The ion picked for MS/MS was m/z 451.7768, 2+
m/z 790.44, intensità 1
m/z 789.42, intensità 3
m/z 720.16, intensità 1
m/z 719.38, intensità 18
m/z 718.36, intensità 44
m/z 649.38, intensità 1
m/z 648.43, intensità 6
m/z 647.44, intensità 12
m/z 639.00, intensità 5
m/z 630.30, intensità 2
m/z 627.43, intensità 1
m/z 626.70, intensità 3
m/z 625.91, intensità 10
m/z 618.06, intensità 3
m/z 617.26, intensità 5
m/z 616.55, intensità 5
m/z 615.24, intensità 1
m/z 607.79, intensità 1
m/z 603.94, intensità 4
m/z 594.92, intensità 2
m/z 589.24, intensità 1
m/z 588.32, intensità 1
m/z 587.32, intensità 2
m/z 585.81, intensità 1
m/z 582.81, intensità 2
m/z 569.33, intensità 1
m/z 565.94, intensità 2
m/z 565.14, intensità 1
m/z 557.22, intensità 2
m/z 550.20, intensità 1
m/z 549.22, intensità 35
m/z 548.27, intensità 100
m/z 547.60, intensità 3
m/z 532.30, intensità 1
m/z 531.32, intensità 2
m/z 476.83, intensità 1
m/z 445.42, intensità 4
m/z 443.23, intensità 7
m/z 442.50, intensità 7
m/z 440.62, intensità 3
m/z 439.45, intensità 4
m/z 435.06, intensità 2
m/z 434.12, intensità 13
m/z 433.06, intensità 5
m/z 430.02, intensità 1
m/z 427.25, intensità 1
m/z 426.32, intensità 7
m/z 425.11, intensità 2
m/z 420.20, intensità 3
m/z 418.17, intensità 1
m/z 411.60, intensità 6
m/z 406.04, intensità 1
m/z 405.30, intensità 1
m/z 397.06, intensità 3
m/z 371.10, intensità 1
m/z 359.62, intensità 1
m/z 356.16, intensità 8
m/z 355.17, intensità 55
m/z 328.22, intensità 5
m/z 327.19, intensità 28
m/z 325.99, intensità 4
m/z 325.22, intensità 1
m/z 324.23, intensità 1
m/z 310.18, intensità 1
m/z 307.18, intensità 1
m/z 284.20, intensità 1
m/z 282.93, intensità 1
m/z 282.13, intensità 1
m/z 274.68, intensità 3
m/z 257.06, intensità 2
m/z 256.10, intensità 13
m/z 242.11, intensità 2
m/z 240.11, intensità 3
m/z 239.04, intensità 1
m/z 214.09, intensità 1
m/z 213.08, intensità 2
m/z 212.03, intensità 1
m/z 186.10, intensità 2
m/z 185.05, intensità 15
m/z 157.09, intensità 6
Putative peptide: LAAVPLYR (confidence 0.98)
Mods: none; Molecular formula: C43H71N11O10; Explained intensity: 68%; Bond coverage: 4 of 7; Source protein: S5 DRBM domain-containing protein (CHLRE_09g407100v5, A0A2K3DFB5); Location: 253-260; Taxon: Chlamydomonas reinhardtii
Assigned peaks:
185.05,b2
256.10,b3
274.68,y4^2+
327.19,a4
355.17,b4
356.16,b4 iso1
434.12,y3-NH3 or b5-H2O
548.27,y4
549.22,y4 iso1
630.30,y5-NH3
647.44,y5
648.43,y5 iso1
718.36,y6
719.38,y6 iso1
789.42,y7
790.44,y7 iso1

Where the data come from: Material from Chlamydomonas reinhardtii was analysed. The sample: run type: fraction series; strain: UTEX 2337 (cell wall-less); material: whole cells; extract: nuclear extract (CelLytic PN kit); method: size exclusion fractionation (BioSep-SEC-s4000), Orbitrap Fusion; fraction: 14. Proteins were cut into peptides with trypsin. The fragment scans are low resolution (about ±0.5 m/z).